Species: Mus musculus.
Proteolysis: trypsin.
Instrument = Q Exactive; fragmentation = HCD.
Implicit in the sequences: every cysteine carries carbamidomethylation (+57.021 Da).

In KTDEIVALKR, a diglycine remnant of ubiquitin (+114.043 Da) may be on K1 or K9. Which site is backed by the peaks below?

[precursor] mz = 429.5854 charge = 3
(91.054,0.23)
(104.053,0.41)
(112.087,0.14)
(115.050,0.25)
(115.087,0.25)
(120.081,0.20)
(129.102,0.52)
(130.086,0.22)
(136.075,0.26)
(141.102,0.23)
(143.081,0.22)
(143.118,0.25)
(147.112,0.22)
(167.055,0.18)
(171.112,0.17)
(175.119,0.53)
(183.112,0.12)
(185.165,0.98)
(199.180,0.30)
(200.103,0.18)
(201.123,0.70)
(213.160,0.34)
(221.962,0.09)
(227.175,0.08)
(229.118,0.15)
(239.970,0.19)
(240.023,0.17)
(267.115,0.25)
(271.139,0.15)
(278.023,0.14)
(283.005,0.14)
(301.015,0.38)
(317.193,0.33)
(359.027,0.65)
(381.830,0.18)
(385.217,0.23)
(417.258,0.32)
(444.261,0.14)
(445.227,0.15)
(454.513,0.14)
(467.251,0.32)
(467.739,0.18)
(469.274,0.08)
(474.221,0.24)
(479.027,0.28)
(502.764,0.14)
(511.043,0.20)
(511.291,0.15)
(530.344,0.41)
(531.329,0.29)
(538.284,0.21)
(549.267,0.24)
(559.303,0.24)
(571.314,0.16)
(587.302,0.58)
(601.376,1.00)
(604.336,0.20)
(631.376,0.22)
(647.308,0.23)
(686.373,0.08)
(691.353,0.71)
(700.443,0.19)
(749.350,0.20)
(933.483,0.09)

K9 bears the modification, and the peptide is KTDEIVALK(+114.04)R. Agreement with y3 at 530.344, b5 at 587.302 and y4 at 601.376 is found for K9 but not for K1.

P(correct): 99%
Fragment matches: 112.087 [R-NH3 immonium] | 175.119 [y1] | 417.258 [y2] | 474.221 [b4] | 530.344 [y3] | 571.314 [y9-NH3²⁺] | 587.302 [b5] | 601.376 [y4] | 686.373 [b6] | 700.443 [y5]